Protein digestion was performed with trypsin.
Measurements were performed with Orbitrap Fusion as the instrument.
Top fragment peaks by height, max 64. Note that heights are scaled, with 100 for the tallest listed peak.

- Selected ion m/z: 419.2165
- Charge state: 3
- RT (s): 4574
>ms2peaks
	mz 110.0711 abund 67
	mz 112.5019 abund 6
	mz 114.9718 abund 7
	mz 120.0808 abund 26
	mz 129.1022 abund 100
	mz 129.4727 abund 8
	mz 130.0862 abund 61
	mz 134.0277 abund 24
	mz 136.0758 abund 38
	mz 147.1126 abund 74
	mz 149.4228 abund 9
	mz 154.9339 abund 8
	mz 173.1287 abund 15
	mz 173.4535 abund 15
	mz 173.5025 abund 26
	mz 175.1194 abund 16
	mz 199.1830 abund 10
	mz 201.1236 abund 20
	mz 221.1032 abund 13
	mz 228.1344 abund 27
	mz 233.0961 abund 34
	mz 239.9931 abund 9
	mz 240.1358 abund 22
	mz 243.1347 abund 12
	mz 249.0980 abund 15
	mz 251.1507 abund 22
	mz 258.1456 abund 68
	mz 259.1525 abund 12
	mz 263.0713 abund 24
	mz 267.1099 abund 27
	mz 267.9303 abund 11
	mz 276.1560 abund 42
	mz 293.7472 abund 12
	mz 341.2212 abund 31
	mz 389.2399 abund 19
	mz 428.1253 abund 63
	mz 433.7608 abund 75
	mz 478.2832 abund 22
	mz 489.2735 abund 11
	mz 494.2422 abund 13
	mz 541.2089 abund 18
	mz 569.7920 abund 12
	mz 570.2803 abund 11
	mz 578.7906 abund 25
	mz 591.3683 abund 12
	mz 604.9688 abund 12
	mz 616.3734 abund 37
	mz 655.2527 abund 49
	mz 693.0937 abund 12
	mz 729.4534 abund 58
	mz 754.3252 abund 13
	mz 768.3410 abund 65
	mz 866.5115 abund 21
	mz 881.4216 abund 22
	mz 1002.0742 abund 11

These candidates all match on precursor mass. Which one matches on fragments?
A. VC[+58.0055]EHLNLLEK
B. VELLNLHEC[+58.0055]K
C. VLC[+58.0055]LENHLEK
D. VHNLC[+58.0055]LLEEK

Option A: VC[+58.0055]EHLNLLEK.

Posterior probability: 0.99
Peak annotations: 129.1022 is y1-18, 433.7608 is y7^2, 147.1126 is y1, 258.1456 is y2-18, 110.0711 is imm. H, 428.1253 is internal C[+58.0055]EH, 130.0862 is y1-17, 729.4534 is y6, 276.1560 is y2, 616.3734 is y5, 233.0961 is a2, 341.2212 is internal LNL, 228.1344 is internal LN, 267.1099 is internal EH, 578.7906 is y9^2, 251.1507 is internal HL, 866.5115 is y7, 389.2399 is y3, 541.2089 is internal C[+58.0055]EHL, 249.0980 is internal EH-18, 754.3252 is b6, 243.1347 is internal LE, 569.7920 is y9-18^2, 570.2803 is y9-17^2, 489.2735 is y8-18^2